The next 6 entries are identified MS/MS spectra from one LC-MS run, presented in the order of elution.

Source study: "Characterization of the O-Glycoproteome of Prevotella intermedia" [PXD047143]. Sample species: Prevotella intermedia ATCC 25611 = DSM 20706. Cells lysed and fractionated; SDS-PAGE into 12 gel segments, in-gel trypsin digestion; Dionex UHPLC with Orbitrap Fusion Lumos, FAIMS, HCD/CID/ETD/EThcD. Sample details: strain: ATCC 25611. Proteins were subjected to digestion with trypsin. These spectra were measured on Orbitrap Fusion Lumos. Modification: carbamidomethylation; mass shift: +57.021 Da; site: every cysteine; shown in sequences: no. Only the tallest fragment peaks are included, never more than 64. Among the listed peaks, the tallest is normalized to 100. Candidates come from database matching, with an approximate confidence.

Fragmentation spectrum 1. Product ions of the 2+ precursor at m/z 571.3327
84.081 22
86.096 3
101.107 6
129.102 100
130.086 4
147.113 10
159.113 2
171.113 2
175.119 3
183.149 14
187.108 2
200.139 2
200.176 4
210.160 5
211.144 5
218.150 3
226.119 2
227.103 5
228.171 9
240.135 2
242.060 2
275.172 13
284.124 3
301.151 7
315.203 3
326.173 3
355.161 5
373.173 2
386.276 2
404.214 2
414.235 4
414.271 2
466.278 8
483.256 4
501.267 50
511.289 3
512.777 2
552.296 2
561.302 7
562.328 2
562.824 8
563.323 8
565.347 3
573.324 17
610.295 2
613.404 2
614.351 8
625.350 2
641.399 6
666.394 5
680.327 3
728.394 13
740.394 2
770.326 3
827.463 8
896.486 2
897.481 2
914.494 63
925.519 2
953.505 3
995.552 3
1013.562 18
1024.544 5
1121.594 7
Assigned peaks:
84.08 → immonium K-NH3
86.10 → immonium L/I
101.11 → a1
129.10 → y1-H2O
130.09 → y1-NH3
147.11 → y1
159.11 → VS-CO internal
187.11 → VS internal
200.14 → y2-H2O
200.18 → a2
210.16 → b2-H2O
211.14 → b2-NH3
218.15 → y2
227.10 → PE internal
228.17 → b2
275.17 → y3
284.12 → PEG internal
301.15 → SVN internal
315.20 → b3
355.16 → PEGA internal
386.28 → a4
404.21 → y4
414.24 → y8^2
414.27 → b4
483.26 → y5-H2O
501.27 → y5
511.29 → b5-NH3
562.33 → prec-H2O^2
562.82 → prec-NH3^2
563.32 → prec-NH3^2 iso1
613.40 → a6
614.35 → y6
641.40 → b6
728.39 → y7
827.46 → y8
896.49 → y9-H2O
914.49 → y9
995.55 → b10
1013.56 → y10
Leading candidate: KVSVNLPEGAK
ID confidence: secure
Mass error: +0.5 ppm
Intensity explained: 80%
Backbone bonds with an ion: 10 of 10
Residues the ladder does not order: none

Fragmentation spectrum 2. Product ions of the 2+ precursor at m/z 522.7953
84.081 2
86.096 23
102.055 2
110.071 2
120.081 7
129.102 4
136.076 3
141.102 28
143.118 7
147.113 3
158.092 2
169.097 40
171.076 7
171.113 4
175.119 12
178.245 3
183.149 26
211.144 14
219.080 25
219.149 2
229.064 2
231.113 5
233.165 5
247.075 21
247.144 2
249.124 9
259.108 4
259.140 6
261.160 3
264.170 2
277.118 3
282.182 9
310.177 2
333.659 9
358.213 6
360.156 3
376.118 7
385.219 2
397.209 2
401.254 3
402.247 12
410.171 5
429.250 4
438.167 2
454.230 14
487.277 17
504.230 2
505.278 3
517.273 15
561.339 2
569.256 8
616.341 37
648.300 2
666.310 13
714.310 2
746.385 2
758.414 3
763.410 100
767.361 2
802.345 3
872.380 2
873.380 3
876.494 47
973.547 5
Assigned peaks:
86.10 → immonium L/I
120.08 → immonium F
141.10 → a2
158.09 → y1-NH3
169.10 → b2
175.12 → y1
183.15 → PI-CO internal
211.14 → PI internal
219.15 → FV-CO internal
233.17 → IF-CO internal
247.14 → FV internal
259.14 → y4^2
261.16 → IF internal
264.17 → b3-H2O
282.18 → b3
358.21 → PIF internal
385.22 → y3-NH3
401.25 → a4
402.25 → y3
429.25 → b4
487.28 → y8^2
517.27 → y4
616.34 → y5
746.39 → y6-NH3
763.41 → y6
876.49 → y7
973.55 → y8
Leading candidate: APIFVDNIR
ID confidence: secure
Mass error: -0.3 ppm
Intensity explained: 69%
Backbone bonds with an ion: 7 of 8
Residues the ladder does not order: N7-I8

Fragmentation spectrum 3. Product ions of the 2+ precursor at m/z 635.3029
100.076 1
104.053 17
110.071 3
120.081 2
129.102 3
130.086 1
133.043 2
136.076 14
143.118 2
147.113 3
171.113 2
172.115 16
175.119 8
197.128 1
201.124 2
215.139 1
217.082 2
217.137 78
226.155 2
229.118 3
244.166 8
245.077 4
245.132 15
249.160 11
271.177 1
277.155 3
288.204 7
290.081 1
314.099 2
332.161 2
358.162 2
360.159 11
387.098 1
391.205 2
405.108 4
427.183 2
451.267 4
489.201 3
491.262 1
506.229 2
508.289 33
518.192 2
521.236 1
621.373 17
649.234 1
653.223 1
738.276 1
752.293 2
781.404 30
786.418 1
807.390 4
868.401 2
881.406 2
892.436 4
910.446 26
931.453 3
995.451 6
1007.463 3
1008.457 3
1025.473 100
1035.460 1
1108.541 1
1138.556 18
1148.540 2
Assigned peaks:
104.05 → immonium M
133.04 → immonium C(cam)
136.08 → immonium Y
143.12 → IG-CO internal
171.11 → IG internal
175.12 → y1
201.12 → LD-CO internal
217.08 → DE-CO internal
217.14 → a2
229.12 → LD internal
245.08 → DE internal
245.13 → b2
271.18 → y2-NH3
288.20 → y2
290.08 → EC internal
332.16 → a3
358.16 → LDE internal
360.16 → b3
387.10 → DEC-H2O internal
391.21 → y6^2
405.11 → DEC internal
451.27 → y3
489.20 → b4
491.26 → y4-NH3
508.29 → y4
518.19 → LDEC internal
621.37 → y5
649.23 → b5
781.40 → y6
892.44 → y7-H2O
910.45 → y7
1007.46 → y8-H2O
1025.47 → y8
1138.56 → y9
Leading candidate: MLDECIGYLR
ID confidence: secure
Mass error: +1.5 ppm
Intensity explained: 82%
Backbone bonds with an ion: 9 of 9
Residues the ladder does not order: none
Probable second peptide in the scan: YLNDEM[Oxidation]FVPK, 2+, precursor 636.30. Ions: y1 147.11, y2 244.17, b2 277.16, b4 506.23, y7 881.41, y8 995.45, y9 1108.54

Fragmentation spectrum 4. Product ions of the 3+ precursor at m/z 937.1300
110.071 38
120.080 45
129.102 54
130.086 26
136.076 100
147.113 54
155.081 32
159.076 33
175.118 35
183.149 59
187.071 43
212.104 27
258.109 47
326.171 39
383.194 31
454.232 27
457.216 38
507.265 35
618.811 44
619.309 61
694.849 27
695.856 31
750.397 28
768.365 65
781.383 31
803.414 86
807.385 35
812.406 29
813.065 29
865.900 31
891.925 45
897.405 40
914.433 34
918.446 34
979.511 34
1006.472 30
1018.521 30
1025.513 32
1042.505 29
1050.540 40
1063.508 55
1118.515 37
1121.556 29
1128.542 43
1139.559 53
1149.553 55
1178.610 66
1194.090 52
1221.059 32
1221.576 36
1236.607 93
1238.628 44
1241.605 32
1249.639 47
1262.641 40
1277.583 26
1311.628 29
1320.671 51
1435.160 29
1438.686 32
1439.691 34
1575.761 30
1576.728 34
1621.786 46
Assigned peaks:
120.08 → immonium F
129.10 → y1-H2O
130.09 → y1-NH3
136.08 → immonium Y
147.11 → y1
159.08 → a2
187.07 → b2
457.22 → b4
768.37 → b7
807.39 → b15-H2O^2
897.41 → b8
979.51 → y9
1025.51 → b9
1050.54 → y10
1178.61 → y12
1249.64 → y13
1320.67 → y14
Leading candidate: EGNRPVDEKGLYMAAGAAFDSGIEAIK
ID confidence: probable
Mass error: -2.5 ppm
Intensity explained: 31%
Backbone bonds with an ion: 11 of 26
Residues the ladder does not order: E1-G2, N3-R4, P5-D7, G10-M13, G16-A17, F19-I26

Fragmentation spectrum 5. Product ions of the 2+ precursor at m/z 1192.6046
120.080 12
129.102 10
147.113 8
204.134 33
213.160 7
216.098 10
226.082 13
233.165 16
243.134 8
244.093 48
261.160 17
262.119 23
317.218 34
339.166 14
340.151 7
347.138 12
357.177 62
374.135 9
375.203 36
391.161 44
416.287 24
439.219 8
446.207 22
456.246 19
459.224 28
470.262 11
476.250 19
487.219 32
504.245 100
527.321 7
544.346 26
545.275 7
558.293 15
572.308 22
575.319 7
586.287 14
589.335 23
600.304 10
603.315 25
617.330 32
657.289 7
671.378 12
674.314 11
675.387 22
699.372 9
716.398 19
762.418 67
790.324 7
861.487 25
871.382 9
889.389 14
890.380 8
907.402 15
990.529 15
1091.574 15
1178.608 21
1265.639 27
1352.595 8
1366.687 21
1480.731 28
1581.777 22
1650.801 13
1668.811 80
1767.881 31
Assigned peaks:
120.08 → immonium F
129.10 → y1-H2O
147.11 → y1
204.13 → y2
213.16 → LV internal
216.10 → TN internal
226.08 → NE-H2O internal
233.17 → a2
243.13 → EL internal
244.09 → NE internal
261.16 → b2
262.12 → FN internal
317.22 → y3
339.17 → NEL-H2O internal
347.14 → SMQ internal
357.18 → NEL internal
375.20 → b3
391.16 → FNE internal
416.29 → y4
446.21 → VSMQ internal
456.25 → NELV internal
476.25 → a4
487.22 → b4-NH3
504.25 → b4
527.32 → y5-NH3
544.35 → y5
589.34 → a5
600.30 → b5-NH3
617.33 → b5
675.39 → y6
699.37 → b6-NH3
716.40 → b6
762.42 → y7
861.49 → y8
990.53 → y9
1091.57 → y10
1178.61 → y11
1265.64 → y12
1366.69 → y13
1480.73 → y14
1581.78 → y15
1650.80 → y16-H2O
1668.81 → y16
1767.88 → y17
Leading candidate: IFNELVSTNTSSTEVSMQVIGK
ID confidence: secure
Mass error: +0.2 ppm
Intensity explained: 82%
Backbone bonds with an ion: 20 of 21
Residues the ladder does not order: I1-F2

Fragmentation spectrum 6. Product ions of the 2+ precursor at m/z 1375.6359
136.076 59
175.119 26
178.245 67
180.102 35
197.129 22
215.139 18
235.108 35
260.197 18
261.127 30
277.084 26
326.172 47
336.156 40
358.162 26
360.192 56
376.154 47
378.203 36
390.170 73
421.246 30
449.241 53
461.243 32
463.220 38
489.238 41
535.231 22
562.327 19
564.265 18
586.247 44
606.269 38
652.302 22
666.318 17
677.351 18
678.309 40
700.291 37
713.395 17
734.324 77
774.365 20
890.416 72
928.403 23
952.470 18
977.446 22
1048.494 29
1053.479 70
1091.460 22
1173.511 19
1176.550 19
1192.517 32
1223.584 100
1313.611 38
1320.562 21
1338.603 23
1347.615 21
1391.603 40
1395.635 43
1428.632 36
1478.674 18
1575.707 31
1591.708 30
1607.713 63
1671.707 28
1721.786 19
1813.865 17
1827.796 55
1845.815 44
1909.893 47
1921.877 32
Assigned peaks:
136.08 → immonium Y
175.12 → y1
197.13 → b2-CH4SO
261.13 → b2
326.17 → b3-CH4SO
376.15 → M[Oxidation]EV internal
390.17 → b3
461.24 → a4
489.24 → b4
535.23 → y4
606.27 → y5
652.30 → b5
734.32 → y6
890.42 → y8
1053.48 → y9
1223.58 → y11
1338.60 → y12
1395.64 → y13
1478.67 → y14-CH4SO
1607.71 → y15-CH4SO
1671.71 → y15
1921.88 → y18-CH4SO
Leading candidate: IM[Oxidation]EVYLNSIEM[Oxidation]GDGIYGVQACAER
ID confidence: probable
Mass error: +6.4 ppm
Intensity explained: 43%
Backbone bonds with an ion: 14 of 23
Residues the ladder does not order: I1-M2, L6-I9, E10-M11, G14-I15, G17-V18, C21-E23
Probable second peptide in the scan: LDEEELGNYLFDHQAALDSEGTER, 2+, precursor 1376.12. Ions: b3 358.16, y6 678.31, y10 1048.49, b10 1176.55, y12 1313.61, y13 1428.63, b13 1575.71